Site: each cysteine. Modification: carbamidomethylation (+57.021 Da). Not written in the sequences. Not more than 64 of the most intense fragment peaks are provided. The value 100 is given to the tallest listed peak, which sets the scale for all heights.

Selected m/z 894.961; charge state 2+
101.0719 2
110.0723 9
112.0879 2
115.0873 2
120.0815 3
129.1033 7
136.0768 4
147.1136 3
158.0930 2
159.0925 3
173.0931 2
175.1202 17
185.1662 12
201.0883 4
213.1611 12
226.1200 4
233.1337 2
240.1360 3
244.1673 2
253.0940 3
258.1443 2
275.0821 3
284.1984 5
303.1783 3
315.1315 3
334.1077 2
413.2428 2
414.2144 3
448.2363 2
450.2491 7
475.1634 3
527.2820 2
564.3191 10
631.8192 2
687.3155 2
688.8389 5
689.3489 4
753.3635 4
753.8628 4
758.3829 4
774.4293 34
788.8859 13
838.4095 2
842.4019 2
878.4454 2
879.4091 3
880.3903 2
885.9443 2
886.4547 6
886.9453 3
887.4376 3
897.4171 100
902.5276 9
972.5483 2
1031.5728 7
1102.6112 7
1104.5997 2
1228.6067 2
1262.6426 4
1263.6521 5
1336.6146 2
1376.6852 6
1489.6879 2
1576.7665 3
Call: LVAENCAEKPNIFQR, confident, 99%
Formula: C77H125N23O24S | Monoisotopic mass: 1787.8989 Da | Explained intensity: 52% | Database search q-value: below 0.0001 | Residues whose order the peaks leave open: P10-I12
Interpreted peaks:
175.1202,y1
303.1783,y2
450.2491,y3
774.4293,y6
902.5276,y7
1031.5728,y8
1102.6112,y9
1262.6426,y10
631.8192,y10++
1376.6852,y11
688.8389,y11++
753.3635,y12++
1576.7665,y13
788.8859,y13++
838.4095,y14++
213.1611,b2
284.1984,b3
413.2428,b4
527.2820,b5
687.3155,b6
158.0930,y1-NH3
185.1662,a2
885.9443,p-H2O++
886.4547,p-NH3++
173.0931,int AE-CO
201.0883,int AE
240.1360,int EK-H2O
258.1443,int EK
275.0821,int NC
315.1315,int AEN
475.1634,int AENC
101.0719,imm(Q)
112.0879,imm(R-NH3)
120.0815,imm(F)
753.8628,y12++ isotope
1263.6521,y10 isotope

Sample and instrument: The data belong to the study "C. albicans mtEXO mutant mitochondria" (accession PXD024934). Origin (species): Candida albicans. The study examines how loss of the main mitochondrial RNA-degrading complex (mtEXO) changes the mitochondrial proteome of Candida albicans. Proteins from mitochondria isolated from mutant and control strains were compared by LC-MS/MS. Experimental condition: material: isolated mitochondria; extract: FASP trypsin digest. Cleavage enzyme: trypsin. The measurements used LTQ Orbitrap Elite as the mass spectrometer and HCD for fragmentation.